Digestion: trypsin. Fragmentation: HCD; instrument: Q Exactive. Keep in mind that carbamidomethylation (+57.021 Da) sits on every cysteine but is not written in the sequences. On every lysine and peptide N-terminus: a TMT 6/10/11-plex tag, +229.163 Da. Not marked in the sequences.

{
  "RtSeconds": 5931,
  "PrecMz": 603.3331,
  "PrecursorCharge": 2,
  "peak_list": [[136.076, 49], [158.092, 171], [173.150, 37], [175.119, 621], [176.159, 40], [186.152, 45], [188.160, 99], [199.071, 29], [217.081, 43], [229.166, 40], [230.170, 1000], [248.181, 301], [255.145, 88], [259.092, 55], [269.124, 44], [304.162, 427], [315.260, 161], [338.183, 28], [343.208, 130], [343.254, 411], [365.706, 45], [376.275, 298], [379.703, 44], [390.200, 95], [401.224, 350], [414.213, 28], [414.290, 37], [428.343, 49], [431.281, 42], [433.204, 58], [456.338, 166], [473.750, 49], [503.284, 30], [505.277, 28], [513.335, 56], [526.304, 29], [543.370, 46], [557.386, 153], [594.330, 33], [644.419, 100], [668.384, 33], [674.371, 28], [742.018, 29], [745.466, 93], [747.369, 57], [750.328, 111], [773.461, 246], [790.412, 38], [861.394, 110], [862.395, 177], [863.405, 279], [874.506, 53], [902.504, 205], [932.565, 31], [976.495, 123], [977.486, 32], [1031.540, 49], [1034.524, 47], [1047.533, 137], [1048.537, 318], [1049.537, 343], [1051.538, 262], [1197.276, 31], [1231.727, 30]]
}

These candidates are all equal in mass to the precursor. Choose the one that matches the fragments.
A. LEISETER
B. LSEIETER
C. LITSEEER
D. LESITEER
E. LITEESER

C

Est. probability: 99%
Assigned peaks: y1-NH3 = 158.09, y1 = 175.12, cleaved tag = 230.17, y2 = 304.16, a1 = 315.26, b1 = 343.25, a2 = 428.34, y3 = 433.20, b2 = 456.34, b3 = 557.39, prec-H2O(2+) = 594.33, b4 = 644.42, a5 = 745.47, y6 = 750.33, b5 = 773.46, y7 = 863.41, a6 = 874.51, b6 = 902.50, b7 = 1031.54